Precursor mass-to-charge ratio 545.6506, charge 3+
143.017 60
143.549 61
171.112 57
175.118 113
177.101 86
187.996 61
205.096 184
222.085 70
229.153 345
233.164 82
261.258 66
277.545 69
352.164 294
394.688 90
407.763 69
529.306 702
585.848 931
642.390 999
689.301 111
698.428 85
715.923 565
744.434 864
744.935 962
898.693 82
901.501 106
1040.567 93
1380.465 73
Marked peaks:
ion	m/z
y1	175.118
y7++	407.763
y9++	529.306
y10++	585.848
y11++	642.390
y12++	715.923
y13++	744.434
b2	205.096
b3	352.164
y6-NH3	698.428
a2	177.101
internal GL	171.112
y13++ isotope	744.935
Likeliest peptide: FGFLINEVLTGLRR
Reliability: very strong, 99%
Close rivals: nothing close
Mods: none; Mass error: -0.3 ppm; Explained intensity: 81%; Protein: Cell division protein FtsX (MSMEG_2090, A0QU62); Species: Mycolicibacterium smegmatis; Neutral mass: 1633.930 Da

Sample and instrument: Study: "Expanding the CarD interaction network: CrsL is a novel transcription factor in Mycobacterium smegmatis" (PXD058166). The sample was sourced from Mycolicibacterium smegmatis. The sample: material: cells; genotype: ApeB-FLAG; treatment: anhydrotetracycline induction; dose: 10 ng/mL anhydrotetracycline; time: stationary phase (24 h); medium: Middlebrook 7H9 with 0.2% glycerol and 0.05% Tween 80; extract: anti-FLAG immunoprecipitation eluate. Enzymatic digestion was performed using trypsin. Acquisition details: instrument Orbitrap Fusion Lumos, fragmentation HCD.